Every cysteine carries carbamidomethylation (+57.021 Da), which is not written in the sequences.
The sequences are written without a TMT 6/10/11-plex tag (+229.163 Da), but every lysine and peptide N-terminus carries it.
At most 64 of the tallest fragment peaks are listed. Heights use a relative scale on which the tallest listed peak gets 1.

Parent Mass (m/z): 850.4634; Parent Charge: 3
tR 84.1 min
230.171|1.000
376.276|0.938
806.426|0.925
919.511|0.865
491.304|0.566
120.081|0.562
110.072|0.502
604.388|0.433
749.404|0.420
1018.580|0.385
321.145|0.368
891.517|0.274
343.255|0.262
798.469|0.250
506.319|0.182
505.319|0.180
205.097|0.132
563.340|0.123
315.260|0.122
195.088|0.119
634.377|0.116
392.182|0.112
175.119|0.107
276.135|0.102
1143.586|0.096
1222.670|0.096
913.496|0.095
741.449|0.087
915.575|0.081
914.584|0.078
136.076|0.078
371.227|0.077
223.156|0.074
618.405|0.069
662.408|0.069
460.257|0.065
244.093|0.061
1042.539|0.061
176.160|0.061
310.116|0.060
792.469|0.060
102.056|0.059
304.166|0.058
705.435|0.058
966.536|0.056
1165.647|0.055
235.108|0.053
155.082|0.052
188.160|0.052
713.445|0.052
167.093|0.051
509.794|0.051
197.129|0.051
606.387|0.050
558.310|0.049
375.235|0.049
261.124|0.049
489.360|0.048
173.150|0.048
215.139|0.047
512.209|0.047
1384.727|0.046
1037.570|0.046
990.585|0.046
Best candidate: LYGADGLVFGALTEDGHIDK [firm]
Modified residues: only the fixed ones; Chemical formula: C110[13C]8H183N25[15N]2O35; Precursor error: +4.1 ppm; Intensity explained: 82%; Cleavages seen: 18 of 19; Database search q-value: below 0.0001; Source protein: Copper homeostasis protein cutC homolog (Cutc, Q9D8X1); Stretches of unproven order: A11-L12
Assignments: {"230.171": "tag ion", "376.276": "y1", "806.426": "b6", "919.511": "b7", "491.304": "y2", "120.081": "immonium F", "110.072": "immonium H", "604.388": "y3", "749.404": "b5", "1018.580": "b8", "891.517": "a7", "343.255": "b1", "798.469": "y5", "506.319": "b2", "205.097": "int(FG)", "563.340": "b3", "315.260": "a1", "195.088": "int(GH)", "634.377": "b4", "276.135": "int(FGA)", "1143.586": "y8", "1222.670": "b10", "913.496": "y6", "741.449": "y4", "136.076": "immonium Y", "371.227": "y4 2+", "244.093": "int(GAD)", "1042.539": "y7", "310.116": "int(DGH)", "102.056": "immonium E", "304.166": "int(VFG)", "1165.647": "b9", "167.093": "int(GH-CO)", "197.129": "int(LT-H2O)", "606.387": "a4", "215.139": "int(LT)", "1384.727": "y11", "990.585": "a8"}

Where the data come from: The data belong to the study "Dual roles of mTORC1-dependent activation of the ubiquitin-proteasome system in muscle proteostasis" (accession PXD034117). Derived from Mus musculus. Experimental condition: material: skeletal muscle. Peptides were generated by digestion with trypsin. Tandem mass spectra were obtained on Q Exactive HF.